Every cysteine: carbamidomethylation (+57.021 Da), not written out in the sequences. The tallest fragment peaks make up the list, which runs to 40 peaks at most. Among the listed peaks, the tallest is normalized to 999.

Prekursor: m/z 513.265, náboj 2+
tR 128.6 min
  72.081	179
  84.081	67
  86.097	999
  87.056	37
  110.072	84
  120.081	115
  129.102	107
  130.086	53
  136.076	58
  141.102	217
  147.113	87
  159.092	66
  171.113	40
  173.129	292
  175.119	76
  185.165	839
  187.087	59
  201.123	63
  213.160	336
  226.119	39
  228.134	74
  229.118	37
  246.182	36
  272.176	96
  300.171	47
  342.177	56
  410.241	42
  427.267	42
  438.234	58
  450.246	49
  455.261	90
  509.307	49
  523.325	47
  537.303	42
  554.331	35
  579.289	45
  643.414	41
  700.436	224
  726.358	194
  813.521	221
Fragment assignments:
| m/z | ion |
|---|---|
| 86.10 | imm(L/I) |
| 120.08 | imm(F) |
| 159.09 | imm(W) |
| 175.12 | y1 |
| 272.18 | a2 |
| 300.17 | b2 |
| 450.25 | y3 |
| 579.29 | y4 |
| 726.36 | y5 |
Match: LWFEFQR (confidence 95%)
Mods: none
Monoisotopic mass: 1024.5131 Da
Share of listed intensity explained: 32%
Cleavages seen: 4 of 6
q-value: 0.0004
Precursor neutral mass: 1024.515 Da

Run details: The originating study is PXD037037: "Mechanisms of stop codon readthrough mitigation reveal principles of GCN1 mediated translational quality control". Organisms in this study: Caenorhabditis elegans and Homo sapiens. The proteins had been digested by trypsin. How were the spectra acquired? On Q Exactive HF, using HCD.